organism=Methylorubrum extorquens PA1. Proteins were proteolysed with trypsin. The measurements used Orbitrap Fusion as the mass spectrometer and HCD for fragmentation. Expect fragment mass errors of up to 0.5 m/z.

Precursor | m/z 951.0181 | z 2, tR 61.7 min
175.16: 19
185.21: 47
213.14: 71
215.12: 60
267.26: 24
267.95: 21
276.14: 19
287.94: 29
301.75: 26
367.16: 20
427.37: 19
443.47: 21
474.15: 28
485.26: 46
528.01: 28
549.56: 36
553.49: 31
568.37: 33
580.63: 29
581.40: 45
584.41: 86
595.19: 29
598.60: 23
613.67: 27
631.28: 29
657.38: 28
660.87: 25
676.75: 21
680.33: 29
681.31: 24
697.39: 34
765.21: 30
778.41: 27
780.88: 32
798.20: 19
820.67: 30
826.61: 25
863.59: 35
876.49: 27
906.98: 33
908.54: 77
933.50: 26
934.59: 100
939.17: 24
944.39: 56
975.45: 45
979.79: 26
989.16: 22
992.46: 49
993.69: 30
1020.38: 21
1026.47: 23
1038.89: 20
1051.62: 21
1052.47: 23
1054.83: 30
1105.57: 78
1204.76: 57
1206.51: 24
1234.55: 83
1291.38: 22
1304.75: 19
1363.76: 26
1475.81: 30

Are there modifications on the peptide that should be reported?
Yes, the following: carbamidomethylation on C12.

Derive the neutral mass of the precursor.
Neutral mass: 1900.022 Da; formula: (m/z − 1.00728) × 2.

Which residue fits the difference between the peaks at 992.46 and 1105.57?
The separation is 113.11, consistent with leucine or isoleucine (L/I) at residue mass 113.08.

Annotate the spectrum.
175.16 = y(1) +R; 276.14 = y(2) +T; 992.46 = y(8); 1105.57 = y(9) +L; 553.49 = y(9)++; 1204.76 = y(10) +V; 213.14 = b(2) +IV; 427.37 = b(4) +LT; 697.39 = b(7) +GNV; 581.40 = b(6)-NH3; 680.33 = b(7)-NH3; 778.41 = b(8)-H2O; 185.21 = a(2)

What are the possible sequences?
IVLTGNVVLSQC[+57.0215]QNVTR (99%)

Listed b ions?
b2, b4 and b7.